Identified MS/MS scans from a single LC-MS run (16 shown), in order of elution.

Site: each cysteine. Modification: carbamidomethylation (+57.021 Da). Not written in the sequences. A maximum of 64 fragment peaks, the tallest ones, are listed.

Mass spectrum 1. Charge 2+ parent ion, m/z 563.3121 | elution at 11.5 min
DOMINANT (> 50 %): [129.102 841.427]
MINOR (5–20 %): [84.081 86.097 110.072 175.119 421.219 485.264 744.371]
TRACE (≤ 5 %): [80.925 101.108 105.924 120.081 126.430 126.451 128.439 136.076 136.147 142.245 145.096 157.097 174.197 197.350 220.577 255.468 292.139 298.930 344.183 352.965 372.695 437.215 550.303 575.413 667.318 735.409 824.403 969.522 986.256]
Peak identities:
  175.12 y1
  437.22 y3
  550.30 y4
  344.18 y5++
  744.37 y6
  372.70 y6++
  841.43 y7
  421.22 y7++
  969.52 y8
  485.26 y8++
  157.10 b2
  824.40 y7-NH3
  129.10 a2
  292.14 PGH internal
  667.32 PGHIFD internal
  84.08 Imm-K-NH3
  86.10 Imm-L/I
  101.11 Imm-K
  110.07 Imm-H
  120.08 Imm-F
Ranking:
#1 GVKPGHIFDR, 99%
Chemical formula: C51H80N16O13 | Error: +0.5 ppm | Taxon: Sordaria macrospora | Neutral mass: 1124.610 Da

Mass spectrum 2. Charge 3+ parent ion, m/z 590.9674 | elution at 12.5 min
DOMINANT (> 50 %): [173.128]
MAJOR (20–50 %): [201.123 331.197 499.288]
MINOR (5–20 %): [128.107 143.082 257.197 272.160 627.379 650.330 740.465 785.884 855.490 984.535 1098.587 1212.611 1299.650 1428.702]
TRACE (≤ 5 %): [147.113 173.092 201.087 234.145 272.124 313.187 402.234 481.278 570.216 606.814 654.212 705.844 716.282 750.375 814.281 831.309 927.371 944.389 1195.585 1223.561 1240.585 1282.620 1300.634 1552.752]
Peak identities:
  147.11 y1
  234.15 y2
  331.20 y3
  402.23 y4
  499.29 y5
  627.38 y6
  740.47 y7
  855.49 y8
  984.54 y9
  1098.59 y10
  1212.61 y11
  606.81 y11++
  1299.65 y12
  650.33 y12++
  1428.70 y13
  750.38 y14++
  785.88 y15++
  201.12 b2
  272.16 b3
  313.19 y3-H2O
  481.28 y5-H2O
  1195.59 y11-NH3
  1282.62 y12-NH3
  705.84 y13-H2O++
  1552.75 y15-H2O
  173.13 a2
  143.08 AA internal
  173.09 AE-CO internal
  201.09 AE internal
  272.12 AAE internal
Ranking:
#1 TVAAESNNEDLKPAPSK, 99%
Chemical formula: C74H123N21O29 | Error: +0.5 ppm | Taxon: Sordaria macrospora | Neutral mass: 1769.880 Da

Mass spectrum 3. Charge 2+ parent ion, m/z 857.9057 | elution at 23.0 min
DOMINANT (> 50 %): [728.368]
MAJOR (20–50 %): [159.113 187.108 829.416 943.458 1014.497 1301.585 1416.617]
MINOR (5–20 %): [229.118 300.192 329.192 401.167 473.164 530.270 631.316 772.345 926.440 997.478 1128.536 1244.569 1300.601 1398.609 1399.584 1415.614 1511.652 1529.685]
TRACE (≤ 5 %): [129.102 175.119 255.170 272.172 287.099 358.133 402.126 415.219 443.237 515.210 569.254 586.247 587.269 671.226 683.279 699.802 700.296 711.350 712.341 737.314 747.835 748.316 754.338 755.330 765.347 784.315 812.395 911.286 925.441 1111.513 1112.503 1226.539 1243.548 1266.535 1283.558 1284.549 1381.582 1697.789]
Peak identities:
  175.12 y1
  272.17 y2
  329.19 y3
  443.24 y4
  530.27 y5
  631.32 y6
  728.37 y7
  829.42 y8
  943.46 y9
  1014.50 y10
  1128.54 y11
  1415.61 y14
  187.11 b2
  300.19 b3
  415.22 b4
  587.27 b6
  772.35 b8
  812.40 y8-NH3
  925.44 y9-H2O
  926.44 y9-NH3
  997.48 y10-NH3
  1111.51 y11-NH3
  1226.54 y12-NH3
  1283.56 y13-NH3
  699.80 y14-NH3++
  569.25 b6-H2O
  754.34 b8-H2O
  159.11 a2
  229.12 ID internal
  287.10 GDN internal
  358.13 GDNA internal
  401.17 IDGD internal
  402.13 DGDN internal
Ranking:
#1 SVIDGDNANTPTSNGPR, 99%
Chemical formula: C68H111N23O29 | Error: +2.9 ppm | Taxon: Sordaria macrospora | Neutral mass: 1713.797 Da

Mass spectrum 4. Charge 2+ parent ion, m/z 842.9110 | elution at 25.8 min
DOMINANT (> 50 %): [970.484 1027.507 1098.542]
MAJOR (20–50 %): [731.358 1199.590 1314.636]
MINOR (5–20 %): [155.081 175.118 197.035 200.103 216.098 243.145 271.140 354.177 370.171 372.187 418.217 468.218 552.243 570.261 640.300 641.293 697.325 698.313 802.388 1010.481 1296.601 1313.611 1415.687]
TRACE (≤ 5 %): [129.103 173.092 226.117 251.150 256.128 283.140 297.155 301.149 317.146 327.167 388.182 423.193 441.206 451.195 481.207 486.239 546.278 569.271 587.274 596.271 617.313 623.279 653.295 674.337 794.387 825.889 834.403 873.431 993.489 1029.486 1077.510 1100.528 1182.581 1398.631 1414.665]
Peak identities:
  175.12 y1
  418.22 y3
  546.28 y4
  617.31 y5
  674.34 y6
  731.36 y7
  802.39 y8
  873.43 y9
  970.48 y10
  1027.51 y11
  1098.54 y12
  1199.59 y13
  200.10 b3
  271.14 b4
  372.19 b5
  587.27 b7
  1010.48 y11-NH3
  1296.60 y14-NH3
  354.18 b5-H2O
  468.22 b6-H2O
  569.27 b7-H2O
  640.30 b8-H2O
  641.29 b8-NH3
  697.33 b9-H2O
  698.31 b9-NH3
  243.15 a4
  834.40 p-NH3++
  155.08 GP internal
  173.09 AT internal
  216.10 TN internal
  226.12 AGP internal
  297.16 AGPA internal
  317.15 TNT internal
  327.17 TAGP internal
  388.18 ATNT internal
Ranking:
#1 GAAATNTAGPAAGGAQGWR, 99%
Chemical formula: C70H109N25O24 | Error: -0.2 ppm | Taxon: Sordaria macrospora | Neutral mass: 1683.807 Da

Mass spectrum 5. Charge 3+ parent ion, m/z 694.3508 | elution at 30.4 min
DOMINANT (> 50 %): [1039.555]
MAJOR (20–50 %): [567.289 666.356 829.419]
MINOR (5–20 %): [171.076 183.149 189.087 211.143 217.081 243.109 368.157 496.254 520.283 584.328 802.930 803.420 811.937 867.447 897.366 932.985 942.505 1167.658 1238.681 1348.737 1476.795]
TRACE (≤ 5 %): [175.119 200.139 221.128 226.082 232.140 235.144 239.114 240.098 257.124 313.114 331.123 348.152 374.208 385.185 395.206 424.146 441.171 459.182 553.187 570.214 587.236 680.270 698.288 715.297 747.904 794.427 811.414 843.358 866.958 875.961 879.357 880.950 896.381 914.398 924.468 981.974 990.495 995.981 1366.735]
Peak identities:
  175.12 y1
  232.14 y2
  395.21 y3
  496.25 y4
  567.29 y5
  666.36 y6
  829.42 y7
  942.51 y8
  1039.56 y9
  520.28 y9++
  1167.66 y10
  584.33 y10++
  1238.68 y11
  1366.74 y12
  747.90 y13++
  811.94 y14++
  875.96 y15++
  932.99 y16++
  990.50 y17++
  217.08 b2
  331.12 b3
  459.18 b4
  587.24 b5
  715.30 b6
  843.36 b7
  914.40 b8
  811.41 y7-H2O
  1348.74 y12-H2O
  1476.80 y13-H2O
  802.93 y14-H2O++
  803.42 y14-NH3++
  866.96 y15-H2O++
  867.45 y15-NH3++
  924.47 y16-NH3++
  981.97 y17-NH3++
  313.11 b3-H2O
  441.17 b4-H2O
  570.21 b5-NH3
  698.29 b6-NH3
  896.38 b8-H2O
  897.37 b8-NH3
  189.09 a2
  183.15 PI-CO internal
  200.14 AK internal
  211.14 PI internal
  243.11 NQ internal
  257.12 QQ internal
  374.21 PIY internal
  385.19 QQQ internal
Ranking:
#1 TDNQQQQAKPIYVATYGR, 99%
Chemical formula: C90H141N27O30 | Error: -1.5 ppm | Taxon: Sordaria macrospora | Neutral mass: 2080.031 Da

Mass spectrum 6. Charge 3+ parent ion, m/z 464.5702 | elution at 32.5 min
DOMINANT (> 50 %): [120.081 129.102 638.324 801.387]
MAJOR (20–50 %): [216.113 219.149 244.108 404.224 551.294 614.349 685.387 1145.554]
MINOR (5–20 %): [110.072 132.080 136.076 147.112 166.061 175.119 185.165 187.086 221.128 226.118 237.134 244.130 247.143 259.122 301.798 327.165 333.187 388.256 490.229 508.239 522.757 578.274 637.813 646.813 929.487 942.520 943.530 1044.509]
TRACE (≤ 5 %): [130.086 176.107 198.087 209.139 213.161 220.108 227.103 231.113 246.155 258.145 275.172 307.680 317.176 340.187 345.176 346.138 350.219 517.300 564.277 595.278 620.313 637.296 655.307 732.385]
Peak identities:
  175.12 y1
  246.16 y2
  333.19 y3
  404.22 y4
  551.29 y5
  638.32 y6
  801.39 y7
  929.49 y8
  1044.51 y9
  522.76 y9++
  1145.55 y10
  646.81 y11++
  247.14 b2
  620.31 y6-H2O
  564.28 y10-H2O++
  637.81 y11-H2O++
  219.15 a2
  244.13 DK internal
  327.17 TDK-H2O internal
  345.18 TDK internal
  508.24 TDKY internal
  120.08 Imm-F
  136.08 Imm-Y
Ranking:
#1 VFTDKYSFASAR, 99%
Chemical formula: C64H94N16O19 | Error: +0.5 ppm | Taxon: Sordaria macrospora | Neutral mass: 1390.689 Da
Likely co-fragmented peptide: GWAPELQK (2+), giving y1 147.11, b2 244.11, y2 275.17, y3 388.26, y4 517.30, y5 614.35, y6 685.39

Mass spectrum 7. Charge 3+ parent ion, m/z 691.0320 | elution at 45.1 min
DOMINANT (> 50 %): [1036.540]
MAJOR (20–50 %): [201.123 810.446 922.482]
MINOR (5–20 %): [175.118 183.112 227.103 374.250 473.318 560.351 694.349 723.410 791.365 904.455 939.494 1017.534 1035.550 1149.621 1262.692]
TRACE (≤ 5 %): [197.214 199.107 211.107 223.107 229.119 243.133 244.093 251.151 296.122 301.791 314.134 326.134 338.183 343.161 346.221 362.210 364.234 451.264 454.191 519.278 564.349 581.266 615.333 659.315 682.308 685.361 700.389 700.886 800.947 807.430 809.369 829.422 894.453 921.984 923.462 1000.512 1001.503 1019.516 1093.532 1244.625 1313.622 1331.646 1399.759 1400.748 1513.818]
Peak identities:
  175.12 y1
  374.25 y3
  473.32 y4
  560.35 y5
  723.41 y6
  362.21 y6++
  810.45 y7
  939.49 y8
  1036.54 y9
  1149.62 y10
  1262.69 y11
  1399.76 y12
  700.39 y12++
  921.98 y16++
  229.12 b2
  809.37 b7
  1035.55 b9
  1019.52 y9-NH3
  211.11 b2-H2O
  326.13 b3-H2O
  454.19 b4-H2O
  791.37 b7-H2O
  904.46 b8-H2O
  1017.53 b9-H2O
  1244.63 b11-NH3
  1331.65 b12-NH3
  201.12 a2
  685.36 p-NH3+++
  199.11 PE-CO internal
  227.10 PE internal
  244.09 DQ internal
  251.15 IH internal
  296.12 PES-H2O internal
  314.13 PES internal
  338.18 SIH internal
  343.16 VDQ internal
  364.23 IHL internal
  451.26 SIHL internal
Ranking:
#1 EVDQSIHLLPESYSVAKR, 99%
Chemical formula: C91H147N25O30 | Error: -0.2 ppm | Taxon: Sordaria macrospora | Neutral mass: 2070.074 Da

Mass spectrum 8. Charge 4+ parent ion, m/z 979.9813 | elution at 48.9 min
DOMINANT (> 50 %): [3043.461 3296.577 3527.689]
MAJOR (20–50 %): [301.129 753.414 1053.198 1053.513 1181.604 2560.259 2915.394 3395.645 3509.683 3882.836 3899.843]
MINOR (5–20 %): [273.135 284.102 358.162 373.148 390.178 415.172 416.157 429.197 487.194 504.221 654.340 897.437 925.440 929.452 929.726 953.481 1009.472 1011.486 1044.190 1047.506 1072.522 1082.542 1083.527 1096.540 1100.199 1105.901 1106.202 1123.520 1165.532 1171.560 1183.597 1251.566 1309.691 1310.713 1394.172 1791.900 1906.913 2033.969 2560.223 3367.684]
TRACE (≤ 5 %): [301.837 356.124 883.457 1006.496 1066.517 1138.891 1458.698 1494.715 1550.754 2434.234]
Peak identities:
  390.18 y3
  504.22 y4
  1006.50 y18++
  358.16 b3
  429.20 b4
  654.34 b6
  753.41 b7
  1011.49 b9
  1082.54 b10
  1181.60 b11
  1309.69 b12
  1791.90 b17
  953.48 b18++
  2560.26 b24
  929.45 b26+++
  2915.39 b27
  3043.46 b28
  3527.69 b33
  373.15 y3-NH3
  487.19 y4-NH3
  1009.47 b19-NH3++
  3296.58 b31-H2O
  3395.65 b32-H2O
  3509.68 b33-H2O
  273.14 NW-CO internal
  301.13 NW internal
  415.17 NWN internal
Ranking:
#1 VEEAPKVEEAVKPEGAQNEGPSRQPEEQLGTVNWNA, 90%
Chemical formula: C167H262N48O61 | Error: +2.2 ppm | Taxon: Sordaria macrospora | Neutral mass: 3915.896 Da

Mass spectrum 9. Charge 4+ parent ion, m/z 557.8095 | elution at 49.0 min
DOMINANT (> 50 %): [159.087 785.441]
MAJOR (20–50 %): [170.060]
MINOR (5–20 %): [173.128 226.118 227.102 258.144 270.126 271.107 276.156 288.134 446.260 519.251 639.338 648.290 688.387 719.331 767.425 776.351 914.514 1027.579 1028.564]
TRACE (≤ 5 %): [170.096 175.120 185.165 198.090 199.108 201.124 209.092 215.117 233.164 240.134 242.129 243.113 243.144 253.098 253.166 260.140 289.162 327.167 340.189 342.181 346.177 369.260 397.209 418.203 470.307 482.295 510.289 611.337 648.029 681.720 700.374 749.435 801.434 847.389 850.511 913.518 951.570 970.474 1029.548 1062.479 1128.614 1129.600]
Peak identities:
  276.16 y2
  446.26 y4
  688.39 y6
  785.44 y7
  1027.58 y9
  288.13 b2
  258.14 y2-H2O
  767.43 y7-H2O
  270.13 b2-H2O
  970.47 b8-NH3
  260.14 a2
  340.19 PEI internal
  369.26 VIR internal
  397.21 PEIG internal
  470.31 TVIR internal
  510.29 PEIGL internal
  639.34 PEIGLE internal
Ranking:
#1 WTVIRPSM(ox)LTNKPEIGLEK, 90%
Chemical formula: C100H166N26O29S | Error: +2.4 ppm | Taxon: Sordaria macrospora | Neutral mass: 2227.209 Da

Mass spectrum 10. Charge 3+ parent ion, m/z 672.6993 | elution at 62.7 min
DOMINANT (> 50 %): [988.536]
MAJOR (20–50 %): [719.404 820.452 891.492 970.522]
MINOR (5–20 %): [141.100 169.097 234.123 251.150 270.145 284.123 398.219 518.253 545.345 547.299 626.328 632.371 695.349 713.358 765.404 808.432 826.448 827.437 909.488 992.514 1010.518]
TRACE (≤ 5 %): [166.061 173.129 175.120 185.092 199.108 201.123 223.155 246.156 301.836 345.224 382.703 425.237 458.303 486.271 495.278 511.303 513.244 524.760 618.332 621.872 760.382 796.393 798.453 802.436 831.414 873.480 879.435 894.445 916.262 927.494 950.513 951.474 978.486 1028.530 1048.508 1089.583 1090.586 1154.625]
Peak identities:
  175.12 y1
  246.16 y2
  345.22 y3
  458.30 y4
  545.35 y5
  632.37 y6
  719.40 y7
  820.45 y8
  891.49 y9
  988.54 y10
  1089.58 y11
  251.15 b2
  398.22 b3
  511.30 b4
  626.33 b5
  713.36 b6
  826.45 b7
  927.49 b8
  1028.53 b9
  802.44 y8-H2O
  873.48 y9-H2O
  970.52 y10-H2O
  695.35 b6-H2O
  808.43 b7-H2O
  909.49 b8-H2O
  1010.52 b9-H2O
  827.44 b16-H2O++
  223.16 a2
  798.45 a7
  169.10 PA internal
  173.13 SL-CO internal
  199.11 TP internal
  201.12 SL internal
  270.15 TPA internal
  513.24 HFID internal
  1090.59 y11 M+1
Ranking:
#1 LHFIDSLTTPATSSSLVAR, 99%
Chemical formula: C89H146N24O29 | Error: +3.6 ppm | Taxon: Sordaria macrospora | Neutral mass: 2015.076 Da

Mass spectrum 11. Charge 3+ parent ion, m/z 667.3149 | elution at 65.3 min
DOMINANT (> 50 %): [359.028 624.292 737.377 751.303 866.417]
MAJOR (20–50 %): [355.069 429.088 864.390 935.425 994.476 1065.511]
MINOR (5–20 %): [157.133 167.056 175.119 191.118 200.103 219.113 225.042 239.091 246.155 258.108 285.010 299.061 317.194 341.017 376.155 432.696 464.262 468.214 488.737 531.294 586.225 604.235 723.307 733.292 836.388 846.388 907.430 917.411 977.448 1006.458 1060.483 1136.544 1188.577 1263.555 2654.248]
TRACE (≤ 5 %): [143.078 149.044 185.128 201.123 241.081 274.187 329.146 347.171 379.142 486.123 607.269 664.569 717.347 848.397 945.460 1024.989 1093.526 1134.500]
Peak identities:
  175.12 y1
  246.16 y2
  317.19 y3
  464.26 y4
  624.29 y5
  737.38 y6
  866.42 y7
  994.48 y8
  1065.51 y9
  1136.54 y10
  604.24 b5
  751.30 b6
  376.16 b6++
  864.39 b7
  432.70 b7++
  935.43 b8
  468.21 b8++
  1006.46 b9
  1263.56 b11
  607.27 y5-NH3
  848.40 y7-H2O
  977.45 y8-NH3
  488.74 y8-H2O++
  586.23 b5-H2O
  733.29 b6-H2O
  846.39 b7-H2O
  917.41 b8-H2O
  723.31 a6
  836.39 a7
  907.43 a8
  157.13 LA-CO internal
  185.13 LA internal
  191.12 FA-CO internal
  200.10 AQ internal
  219.11 FA internal
  258.11 QE internal
  329.15 AQE internal
  379.14 CFA internal
Ranking:
#1 HTDSYFLAAQEICFAAR, 99%
Chemical formula: C89H130N24O27S | Error: -1.5 ppm | Taxon: Sordaria macrospora | Neutral mass: 1998.923 Da

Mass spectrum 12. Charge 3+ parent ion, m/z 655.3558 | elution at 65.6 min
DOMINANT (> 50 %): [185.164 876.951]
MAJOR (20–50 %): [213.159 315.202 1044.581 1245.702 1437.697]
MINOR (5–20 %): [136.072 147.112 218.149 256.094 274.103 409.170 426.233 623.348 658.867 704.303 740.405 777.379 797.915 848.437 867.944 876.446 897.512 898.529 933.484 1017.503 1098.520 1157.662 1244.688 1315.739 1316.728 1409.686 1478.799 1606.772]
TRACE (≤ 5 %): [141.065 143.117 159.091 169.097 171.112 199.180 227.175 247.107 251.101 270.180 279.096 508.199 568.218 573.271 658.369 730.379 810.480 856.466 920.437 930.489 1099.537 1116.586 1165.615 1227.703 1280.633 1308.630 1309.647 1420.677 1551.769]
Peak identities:
  147.11 y1
  218.15 y2
  315.20 y3
  810.48 y7
  897.51 y8
  1044.58 y9
  1157.66 y10
  1244.69 y11
  1315.74 y12
  658.37 y12++
  1478.80 y13
  876.45 y16++
  213.16 b2
  270.18 b3
  426.23 y4-H2O
  185.16 a2
  143.12 IG-CO internal
  169.10 PA internal
  171.11 IG internal
  251.10 DY-CO internal
  256.09 GTD-H2O internal
  274.10 GTD internal
  279.10 DY internal
  1245.70 y11 M+1
Ranking:
#1 VIGTDYASLFSRPLEPAK, 99%
Chemical formula: C90H142N22O27 | Error: +2.1 ppm | Taxon: Sordaria macrospora | Neutral mass: 1963.046 Da

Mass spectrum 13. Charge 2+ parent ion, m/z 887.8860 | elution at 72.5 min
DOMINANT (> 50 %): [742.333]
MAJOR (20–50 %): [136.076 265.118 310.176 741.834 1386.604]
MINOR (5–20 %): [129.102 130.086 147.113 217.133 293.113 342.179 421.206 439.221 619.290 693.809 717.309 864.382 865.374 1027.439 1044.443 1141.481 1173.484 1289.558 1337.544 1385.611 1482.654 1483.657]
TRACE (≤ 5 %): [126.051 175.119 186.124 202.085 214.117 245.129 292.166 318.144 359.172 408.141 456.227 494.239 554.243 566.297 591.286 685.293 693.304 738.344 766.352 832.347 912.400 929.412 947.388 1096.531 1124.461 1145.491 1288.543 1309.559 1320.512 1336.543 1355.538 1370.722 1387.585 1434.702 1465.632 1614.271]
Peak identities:
  147.11 y1
  310.18 y2
  439.22 y3
  554.24 y4
  717.31 y5
  864.38 y6
  1027.44 y7
  1141.48 y8
  1288.54 y9
  1385.61 y10
  693.30 y10++
  1482.65 y11
  741.83 y11++
  293.11 b2
  1336.54 b10
  129.10 y1-H2O
  130.09 y1-NH3
  292.17 y2-H2O
  421.21 y3-H2O
  1124.46 y8-NH3
  1465.63 y11-NH3
  265.12 a2
  217.13 PF-CO internal
  245.13 PF internal
  342.18 PPF internal
  359.17 PFN internal
  408.14 YDE internal
  456.23 PPFN internal
  619.29 PPFNY internal
  766.35 PPFNYF internal
  136.08 Imm-Y
Ranking:
#1 YEPPFNYFYDEYK, 99%
Chemical formula: C88H107N15O25 | Error: +0.7 ppm | Taxon: Sordaria macrospora | Neutral mass: 1773.757 Da

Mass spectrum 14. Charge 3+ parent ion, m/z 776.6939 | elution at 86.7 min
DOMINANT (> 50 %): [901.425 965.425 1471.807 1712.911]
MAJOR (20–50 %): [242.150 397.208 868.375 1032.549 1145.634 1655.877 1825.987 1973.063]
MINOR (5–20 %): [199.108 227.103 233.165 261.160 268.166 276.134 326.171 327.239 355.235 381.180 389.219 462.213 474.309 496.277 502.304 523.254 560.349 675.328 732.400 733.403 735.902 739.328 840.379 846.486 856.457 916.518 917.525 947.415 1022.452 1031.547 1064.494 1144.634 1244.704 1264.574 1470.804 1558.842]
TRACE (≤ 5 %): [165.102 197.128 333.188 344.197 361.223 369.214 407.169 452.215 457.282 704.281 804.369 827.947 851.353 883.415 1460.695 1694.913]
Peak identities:
  381.18 y3
  452.22 y4
  523.25 y5
  739.33 y7
  1064.49 y10
  276.13 b2
  462.21 b3
  868.38 b6
  965.43 b7
  1022.45 b8
  1264.57 b10
  1460.70 b12
  675.33 y7-CH4SO
  804.37 y8-CH4SO
  901.43 y9-CH4SO
  851.35 b6-NH3
  947.42 b7-H2O
  840.38 a6
  268.17 PGL internal
  326.17 EVP internal
  397.21 PGLE internal
  407.17 WYG internal
  496.28 PGLEV internal
Ranking:
#1 FQWYGWPGLEVPESEAASM(ox)K, 99%
Chemical formula: C108H150N24O32S | Error: +1.3 ppm | Taxon: Sordaria macrospora | Neutral mass: 2327.060 Da

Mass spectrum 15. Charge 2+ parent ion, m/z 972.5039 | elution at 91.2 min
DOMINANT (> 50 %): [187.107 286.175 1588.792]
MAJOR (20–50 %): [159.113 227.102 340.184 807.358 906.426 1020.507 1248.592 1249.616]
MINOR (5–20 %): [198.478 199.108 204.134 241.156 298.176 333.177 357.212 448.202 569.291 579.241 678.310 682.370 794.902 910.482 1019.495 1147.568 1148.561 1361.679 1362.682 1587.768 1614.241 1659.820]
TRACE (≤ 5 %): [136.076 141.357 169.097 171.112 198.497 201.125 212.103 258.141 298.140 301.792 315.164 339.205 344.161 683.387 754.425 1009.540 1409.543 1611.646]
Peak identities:
  204.13 y2
  333.18 y3
  448.20 y4
  579.24 y5
  678.31 y6
  807.36 y7
  906.43 y8
  1019.50 y9
  1147.57 y10
  1248.59 y11
  1361.68 y12
  1587.77 y14
  187.11 b2
  286.18 b3
  357.21 b4
  315.16 y3-H2O
  169.10 b2-H2O
  339.21 b4-H2O
  159.11 a2
  171.11 VA internal
  199.11 PE-CO internal
  227.10 PE internal
  298.14 APE internal
  340.18 PEI internal
  569.29 PEITQ internal
  682.37 PEITQI internal
  1362.68 y12 M+1
Ranking:
#1 SVVAPEITQIVEVMDEGK, 99%
Chemical formula: C84H142N20O30S | Error: +0.6 ppm | Taxon: Sordaria macrospora | Neutral mass: 1942.993 Da

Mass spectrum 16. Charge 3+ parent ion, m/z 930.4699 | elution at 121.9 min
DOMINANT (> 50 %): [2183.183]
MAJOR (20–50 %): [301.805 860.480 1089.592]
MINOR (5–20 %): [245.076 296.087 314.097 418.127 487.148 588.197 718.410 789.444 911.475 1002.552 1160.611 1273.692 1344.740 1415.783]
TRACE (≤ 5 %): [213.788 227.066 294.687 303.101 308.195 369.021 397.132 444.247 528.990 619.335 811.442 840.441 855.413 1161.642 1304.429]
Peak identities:
  619.34 y5
  718.41 y6
  789.44 y7
  860.48 y8
  1002.55 y10
  1089.59 y11
  1160.61 y12
  1273.69 y13
  1344.74 y14
  1415.78 y15
  303.10 b2
  418.13 b3
  487.15 b4-H2O
  588.20 b5-H2O
  227.07 ED-H2O internal
  245.08 ED internal
  308.20 PPI internal
Ranking:
#1 (ac)-MEDSTPPITTTSAAAIASAAAAVTTLER, 90%
Chemical formula: C117H197N31O45S | Error: +2.8 ppm | Taxon: Sordaria macrospora | Neutral mass: 2788.388 Da

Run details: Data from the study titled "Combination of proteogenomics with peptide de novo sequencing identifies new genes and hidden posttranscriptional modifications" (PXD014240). The sample was obtained from Sordaria macrospora. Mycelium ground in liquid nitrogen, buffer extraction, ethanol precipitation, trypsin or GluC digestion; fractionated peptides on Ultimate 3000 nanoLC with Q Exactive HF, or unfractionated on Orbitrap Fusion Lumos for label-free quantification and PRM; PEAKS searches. Sample details: strain: R19027 (wild type); genotype: wild type; genome: PRJNA391581; material: mycelium; time: 7 days; medium: BMM liquid medium; method: trypsin digestion, pH 8. Protein cleavage by trypsin.